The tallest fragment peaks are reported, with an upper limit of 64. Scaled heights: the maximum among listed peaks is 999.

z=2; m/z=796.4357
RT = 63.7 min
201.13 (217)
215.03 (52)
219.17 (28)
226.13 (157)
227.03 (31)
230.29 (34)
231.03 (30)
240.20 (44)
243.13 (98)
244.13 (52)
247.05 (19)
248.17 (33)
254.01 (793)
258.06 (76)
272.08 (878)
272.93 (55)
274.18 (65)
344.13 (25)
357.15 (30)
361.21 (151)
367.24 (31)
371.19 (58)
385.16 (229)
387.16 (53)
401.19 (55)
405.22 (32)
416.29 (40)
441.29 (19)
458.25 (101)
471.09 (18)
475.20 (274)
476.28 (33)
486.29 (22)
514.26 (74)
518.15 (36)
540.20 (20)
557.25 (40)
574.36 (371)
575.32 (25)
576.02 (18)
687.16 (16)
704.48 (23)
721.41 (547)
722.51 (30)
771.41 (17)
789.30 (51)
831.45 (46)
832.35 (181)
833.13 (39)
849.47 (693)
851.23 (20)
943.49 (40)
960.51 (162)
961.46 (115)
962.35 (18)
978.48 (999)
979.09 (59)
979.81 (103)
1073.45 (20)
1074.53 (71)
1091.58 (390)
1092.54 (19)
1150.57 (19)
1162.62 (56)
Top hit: (tmt)-TVLSGSIM(ox)QGTPR
Certainty: 50%
Fragment ions:
201.13 (217) ?
215.03 (52) ?
219.17 (28) ?
226.13 (157) ?
227.03 (31) ?
230.29 (34) ?
231.03 (30) ?
240.20 (44) ?
243.13 (98) ?
244.13 (52) ?
247.05 (19) ?
248.17 (33) ?
254.01 (793) y2-H2O
258.06 (76) ?
272.08 (878) y2
272.93 (55) ?
274.18 (65) ?
344.13 (25) ?
357.15 (30) ?
361.21 (151) ?
367.24 (31) ?
371.19 (58) ?
385.16 (229) ?
387.16 (53) ?
401.19 (55) ?
405.22 (32) ?
416.29 (40) ?
441.29 (19) ?
458.25 (101) ?
471.09 (18) ?
475.20 (274) ?
476.28 (33) ?
486.29 (22) ?
514.26 (74) ?
518.15 (36) ?
540.20 (20) ?
557.25 (40) ?
574.36 (371) ?
575.32 (25) ?
576.02 (18) ?
687.16 (16) ?
704.48 (23) ?
721.41 (547) ?
722.51 (30) ?
771.41 (17) ?
789.30 (51) ?
831.45 (46) ?
832.35 (181) ?
833.13 (39) ?
849.47 (693) ?
851.23 (20) ?
943.49 (40) ?
960.51 (162) ?
961.46 (115) ?
962.35 (18) ?
978.48 (999) ?
979.09 (59) ?
979.81 (103) ?
1073.45 (20) ?
1074.53 (71) ?
1091.58 (390) ?
1092.54 (19) ?
1150.57 (19) ?
1162.62 (56) ?

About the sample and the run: This one is from Mus musculus. enzyme=trypsin. Which instrument? Orbitrap Eclipse. Fragment m/z values are accurate only to about 0.5.